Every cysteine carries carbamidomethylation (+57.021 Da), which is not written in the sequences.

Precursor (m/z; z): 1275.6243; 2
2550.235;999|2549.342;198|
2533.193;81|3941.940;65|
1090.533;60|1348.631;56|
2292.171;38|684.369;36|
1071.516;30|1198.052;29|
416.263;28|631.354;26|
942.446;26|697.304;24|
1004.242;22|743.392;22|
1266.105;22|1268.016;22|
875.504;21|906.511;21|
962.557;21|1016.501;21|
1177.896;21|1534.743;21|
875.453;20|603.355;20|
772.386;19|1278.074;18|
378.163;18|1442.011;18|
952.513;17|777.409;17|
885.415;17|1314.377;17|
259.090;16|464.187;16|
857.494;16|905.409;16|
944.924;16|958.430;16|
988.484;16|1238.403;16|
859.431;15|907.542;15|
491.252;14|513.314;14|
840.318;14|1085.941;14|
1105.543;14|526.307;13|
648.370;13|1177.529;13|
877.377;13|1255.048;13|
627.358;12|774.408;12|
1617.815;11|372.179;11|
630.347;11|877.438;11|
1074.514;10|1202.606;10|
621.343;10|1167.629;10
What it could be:
1) EEIFGPVMSVLPFDTEDEVLQR [high, 90%]
Molecular formula: C114H176N26O38S
Bond coverage: 6 of 21
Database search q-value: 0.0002
Precursor neutral mass: 2549.234 Da
Ions assigned:
2550.235;999 [precursor]|2549.342;198 [unassigned]|
2533.193;81 [unassigned]|3941.940;65 [unassigned]|
1090.533;60 [unassigned]|1348.631;56 [y11]|
2292.171;38 [y20]|684.369;36 [unassigned]|
1071.516;30 [b10-H2O]|1198.052;29 [unassigned]|
416.263;28 [y3]|631.354;26 [unassigned]|
942.446;26 [unassigned]|697.304;24 [unassigned]|
1004.242;22 [unassigned]|743.392;22 [unassigned]|
1266.105;22 [unassigned]|1268.016;22 [unassigned]|
875.504;21 [unassigned]|906.511;21 [unassigned]|
962.557;21 [unassigned]|1016.501;21 [y18(2+)]|
1177.896;21 [unassigned]|1534.743;21 [unassigned]|
875.453;20 [unassigned]|603.355;20 [unassigned]|
772.386;19 [b7]|1278.074;18 [unassigned]|
378.163;18 [unassigned]|1442.011;18 [unassigned]|
952.513;17 [unassigned]|777.409;17 [unassigned]|
885.415;17 [b8-H2O]|1314.377;17 [unassigned]|
259.090;16 [b2]|464.187;16 [unassigned]|
857.494;16 [unassigned]|905.409;16 [unassigned]|
944.924;16 [unassigned]|958.430;16 [unassigned]|
988.484;16 [unassigned]|1238.403;16 [unassigned]|
859.431;15 [unassigned]|907.542;15 [unassigned]|
491.252;14 [unassigned]|513.314;14 [unassigned]|
840.318;14 [unassigned]|1085.941;14 [unassigned]|
1105.543;14 [unassigned]|526.307;13 [unassigned]|
648.370;13 [unassigned]|1177.529;13 [unassigned]|
877.377;13 [unassigned]|1255.048;13 [unassigned]|
627.358;12 [y5-NH3]|774.408;12 [unassigned]|
1617.815;11 [unassigned]|372.179;11 [b3]|
630.347;11 [unassigned]|877.438;11 [unassigned]|
1074.514;10 [unassigned]|1202.606;10 [b11]|
621.343;10 [unassigned]|1167.629;10 [unassigned]

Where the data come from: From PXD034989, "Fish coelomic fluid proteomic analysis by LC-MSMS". The peptides result from digestion with trypsin. MS instrument: timsTOF Pro.